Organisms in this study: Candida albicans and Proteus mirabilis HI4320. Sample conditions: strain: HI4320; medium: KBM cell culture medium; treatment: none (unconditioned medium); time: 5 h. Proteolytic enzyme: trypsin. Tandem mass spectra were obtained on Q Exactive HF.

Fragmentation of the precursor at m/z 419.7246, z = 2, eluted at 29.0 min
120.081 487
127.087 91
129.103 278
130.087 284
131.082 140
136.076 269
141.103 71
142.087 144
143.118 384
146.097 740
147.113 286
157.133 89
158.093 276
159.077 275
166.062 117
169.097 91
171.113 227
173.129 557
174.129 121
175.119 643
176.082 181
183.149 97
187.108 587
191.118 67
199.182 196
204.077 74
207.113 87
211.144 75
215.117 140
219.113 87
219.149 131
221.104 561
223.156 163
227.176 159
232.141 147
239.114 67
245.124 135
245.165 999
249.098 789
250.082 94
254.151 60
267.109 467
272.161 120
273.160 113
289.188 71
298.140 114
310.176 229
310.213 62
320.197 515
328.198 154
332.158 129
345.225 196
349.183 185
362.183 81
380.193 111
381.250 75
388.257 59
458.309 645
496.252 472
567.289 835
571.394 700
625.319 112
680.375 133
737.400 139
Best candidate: TGLAFSSR
Assignment confidence: 99%
Chemical formula: C36H59N11O12; Theoretical neutral mass: 837.4345 Da; Precursor error: +0.2 ppm; Matched intensity: 25%; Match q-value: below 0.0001; Protein match: Pantothenate synthetase (panC, B4EUD2); Taxon: Proteus mirabilis; Measured neutral mass: 837.435 Da; Order not fixed by the main ion series: none
Interpreted peaks: immonium F (120.08) | a2+ (131.08) | y1-NH3+ (158.09) | b2+ (159.08) | y1+ (175.12) | y2-NH3+ (245.12) | b3-H2O+ (254.15) | b3+ (272.16) | y3-NH3+ (332.16) | y3+ (349.18) | y4+ (496.25) | y5+ (567.29) | y6+ (680.38) | y7+ (737.40)
Further peaks fit a co-eluting peptide: EHILLGR [z=2] - y2+ (232.14) | b2+ (267.11) | y3+ (345.23) | b3+ (380.19) | y4+ (458.31) | y5+ (571.39)